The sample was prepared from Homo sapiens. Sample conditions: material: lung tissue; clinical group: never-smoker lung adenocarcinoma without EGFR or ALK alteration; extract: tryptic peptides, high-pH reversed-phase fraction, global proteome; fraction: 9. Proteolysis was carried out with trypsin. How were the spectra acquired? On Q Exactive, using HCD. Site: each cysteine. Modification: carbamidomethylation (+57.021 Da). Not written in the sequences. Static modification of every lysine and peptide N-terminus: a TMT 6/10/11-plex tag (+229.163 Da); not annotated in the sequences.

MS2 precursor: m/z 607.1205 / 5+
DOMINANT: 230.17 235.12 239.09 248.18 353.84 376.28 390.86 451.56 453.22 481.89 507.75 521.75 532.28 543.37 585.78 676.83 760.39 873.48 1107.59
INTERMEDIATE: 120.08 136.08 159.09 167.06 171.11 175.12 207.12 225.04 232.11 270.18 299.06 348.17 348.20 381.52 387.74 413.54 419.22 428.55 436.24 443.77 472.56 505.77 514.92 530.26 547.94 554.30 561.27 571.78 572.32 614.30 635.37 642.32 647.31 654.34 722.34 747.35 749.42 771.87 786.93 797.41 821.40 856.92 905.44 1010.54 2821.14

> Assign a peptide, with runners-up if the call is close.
{"RTCEEHQLCVVAVLPHILDTGAAGR": "99%"}

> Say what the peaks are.
175.12  y1+
532.28  y6+
647.31  y7+
760.39  y8+
873.48  y9+
1010.54  y10+
505.77  y10++
1107.59  y11+
554.30  y11++
905.44  b5+
453.22  b5++
521.75  b6++
348.17  b6+++
585.78  b7++
390.86  b7+++
642.32  b8++
428.55  b8+++
722.34  b9++
481.89  b9+++
771.87  b10++
514.92  b10+++
821.40  b11++
547.94  b11+++
856.92  b12++
171.11  int(VA)
207.12  int(PH-CO)
235.12  int(PH)
270.18  int(VVA)
348.20  int(LPH)
230.17  intact tag

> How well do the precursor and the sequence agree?
The error is -1.1 ppm relative to the theoretical m/z of 607.1212.

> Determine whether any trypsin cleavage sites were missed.
1: after R1.

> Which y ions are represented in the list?
y1, y6, y7, y8, y9, y10 and y11.